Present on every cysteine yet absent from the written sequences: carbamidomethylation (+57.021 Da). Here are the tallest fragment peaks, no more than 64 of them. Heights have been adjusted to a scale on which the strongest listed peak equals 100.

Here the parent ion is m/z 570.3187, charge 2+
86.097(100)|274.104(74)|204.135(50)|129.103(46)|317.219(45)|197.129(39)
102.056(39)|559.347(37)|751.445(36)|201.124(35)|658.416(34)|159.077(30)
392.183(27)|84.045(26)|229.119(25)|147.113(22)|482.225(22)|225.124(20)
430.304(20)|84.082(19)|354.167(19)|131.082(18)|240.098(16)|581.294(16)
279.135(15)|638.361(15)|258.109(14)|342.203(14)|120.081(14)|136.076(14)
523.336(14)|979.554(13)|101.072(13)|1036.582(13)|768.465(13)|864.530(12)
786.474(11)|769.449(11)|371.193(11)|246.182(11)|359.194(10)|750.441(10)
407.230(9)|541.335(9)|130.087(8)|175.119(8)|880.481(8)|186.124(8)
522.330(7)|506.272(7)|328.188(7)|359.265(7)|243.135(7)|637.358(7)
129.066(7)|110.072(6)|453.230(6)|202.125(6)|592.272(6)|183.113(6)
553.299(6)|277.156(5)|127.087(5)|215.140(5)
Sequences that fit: {"(-17.03)-QLEQVEILGK": "very strong, 99%"}
Mods: cyclisation to pyroglutamate on the N-terminus
Formula: C51H86N12O17
Theoretical neutral mass: 1138.6234 Da
Precursor mass error: -0.5 ppm
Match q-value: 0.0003
Peak annotations:
86.097(100) [Imm-L/I]|274.104(74) [unknown]|204.135(50) [y2]|129.103(46) [y1-H2O]|317.219(45) [y3]|197.129(39) [a2]
102.056(39) [Imm-E]|559.347(37) [y5]|751.445(36) [unknown]|201.124(35) [int. VE-CO]|658.416(34) [y6]|159.077(30) [unknown]
392.183(27) [unknown]|84.045(26) [a1]|229.119(25) [int. VE]|147.113(22) [y1]|482.225(22) [b4]|225.124(20) [b2]
430.304(20) [y4]|84.082(19) [Imm-K-NH3]|354.167(19) [b3]|131.082(18) [unknown]|240.098(16) [int. EQ-H2O]|581.294(16) [b5]
279.135(15) [unknown]|638.361(15) [unknown]|258.109(14) [int. EQ]|342.203(14) [int. VEI]|120.081(14) [unknown]|136.076(14) [unknown]
523.336(14) [unknown]|979.554(13) [unknown]|101.072(13) [Imm-Q]|1036.582(13) [unknown]|768.465(13) [y7-H2O]|864.530(12) [unknown]
786.474(11) [y7]|769.449(11) [y7-NH3]|371.193(11) [int. LEQ]|246.182(11) [unknown]|359.194(10) [unknown]|750.441(10) [unknown]
407.230(9) [unknown]|541.335(9) [y5-H2O]|130.087(8) [y1-NH3]|175.119(8) [unknown]|880.481(8) [unknown]|186.124(8) [y2-H2O]
522.330(7) [unknown]|506.272(7) [unknown]|328.188(7) [unknown]|359.265(7) [unknown]|243.135(7) [int. LE]|637.358(7) [unknown]
129.066(7) [unknown]|110.072(6) [unknown]|453.230(6) [unknown]|202.125(6) [int. VE-CO 13C]|592.272(6) [unknown]|183.113(6) [unknown]
553.299(6) [a5]|277.156(5) [unknown]|127.087(5) [unknown]|215.140(5) [int. LE-CO]

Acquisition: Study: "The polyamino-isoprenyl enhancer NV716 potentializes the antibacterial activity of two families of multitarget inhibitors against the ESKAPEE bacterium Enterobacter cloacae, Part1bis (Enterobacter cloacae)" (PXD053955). Source species: Enterobacter cloacae. The proteins had been digested by trypsin. Instrument for these spectra: Q Exactive Plus. Fragment peaks have been charge-reduced to 1+ wherever their charge could be determined.